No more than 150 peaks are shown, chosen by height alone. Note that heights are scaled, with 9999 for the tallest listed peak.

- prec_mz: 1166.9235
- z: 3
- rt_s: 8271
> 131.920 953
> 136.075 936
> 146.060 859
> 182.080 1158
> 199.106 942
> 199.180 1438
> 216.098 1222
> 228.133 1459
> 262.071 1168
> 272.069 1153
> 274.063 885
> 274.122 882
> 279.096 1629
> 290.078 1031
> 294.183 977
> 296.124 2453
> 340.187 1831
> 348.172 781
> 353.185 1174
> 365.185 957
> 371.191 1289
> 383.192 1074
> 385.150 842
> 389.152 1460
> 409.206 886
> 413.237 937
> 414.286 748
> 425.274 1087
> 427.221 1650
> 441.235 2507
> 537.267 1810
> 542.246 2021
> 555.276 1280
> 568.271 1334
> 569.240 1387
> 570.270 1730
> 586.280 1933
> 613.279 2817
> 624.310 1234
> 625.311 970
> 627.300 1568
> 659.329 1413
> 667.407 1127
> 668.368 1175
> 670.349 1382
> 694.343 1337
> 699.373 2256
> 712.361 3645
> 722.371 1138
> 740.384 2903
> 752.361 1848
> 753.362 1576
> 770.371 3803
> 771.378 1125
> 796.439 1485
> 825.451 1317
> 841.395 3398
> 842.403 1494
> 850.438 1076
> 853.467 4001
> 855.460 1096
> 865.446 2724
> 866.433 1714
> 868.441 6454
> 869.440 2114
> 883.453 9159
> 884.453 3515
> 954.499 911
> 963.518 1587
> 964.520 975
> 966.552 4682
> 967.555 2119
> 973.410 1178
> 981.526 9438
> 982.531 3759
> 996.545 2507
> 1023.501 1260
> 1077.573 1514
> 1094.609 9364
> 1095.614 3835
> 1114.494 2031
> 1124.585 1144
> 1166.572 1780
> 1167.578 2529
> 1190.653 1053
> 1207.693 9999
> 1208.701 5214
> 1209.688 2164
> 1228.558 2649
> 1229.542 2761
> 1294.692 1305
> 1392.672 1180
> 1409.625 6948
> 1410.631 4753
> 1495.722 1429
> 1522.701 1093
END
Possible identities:
#1 IIPTLEEGLQLPSPTATSQLPLESDAVEC[Carbamidomethyl]LNY (highly likely)
Modifications: carbamidomethylation on C29; Molecular formula: C154H248N36O54S; Calculated mass: 3497.7487 Da; Precursor mass error: -0.0 ppm; Bonds covered: 13 of 31; Observed mass: 3497.749 Da; Cleavage: one end was not made by the enzyme; Order not shown by the fragments: I1-T4, L5-E6, P12-Q19, P21-E28
Peak annotations:
| m/z | ion |
|---|---|
| 136.08 | immonium Y |
| 182.08 | y1 |
| 199.18 | a2 |
| 279.10 | y2-NH3 |
| 296.12 | y2 |
| 340.19 | int(PLE) |
| 371.19 | int(PTAT) |
| 383.19 | int(PSPT) |
| 389.15 | int(VEC[Carbamidomethyl]) |
| 409.21 | y3 |
| 425.27 | b4 |
| 427.22 | int(PLES) |
| 441.24 | int(PTLE) |
| 542.25 | int(PLESD) |
| 555.28 | int(PSPTAT) |
| 569.24 | y4 |
| 586.28 | int(PTATSQ) |
| 613.28 | int(PLESDA) |
| 627.30 | int(PTLEEG) |
| 667.41 | b6 |
| 796.44 | b7 |
| 853.47 | b8 |
| 966.55 | b9 |
| 967.56 | b9 M+1 |
| 1077.57 | b10-NH3 |
| 1094.61 | b10 |
| 1095.61 | b10 M+1 |
| 1190.65 | b11-NH3 |
| 1207.69 | b11 |
| 1208.70 | b11 M+1 |
| 1409.63 | y12 |
| 1410.63 | y12 M+1 |
| 1522.70 | y13 |

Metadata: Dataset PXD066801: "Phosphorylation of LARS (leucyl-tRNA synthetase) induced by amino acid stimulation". Sample species: Homo sapiens. Sample conditions: strain: HEK293T; material: cells; genotype: overexpression of FLAG-tagged LARS; extract: anti-FLAG affinity purification, in-gel digest of LARS band. Digestion of the proteins employed trypsin. The measurements were made on Orbitrap Eclipse.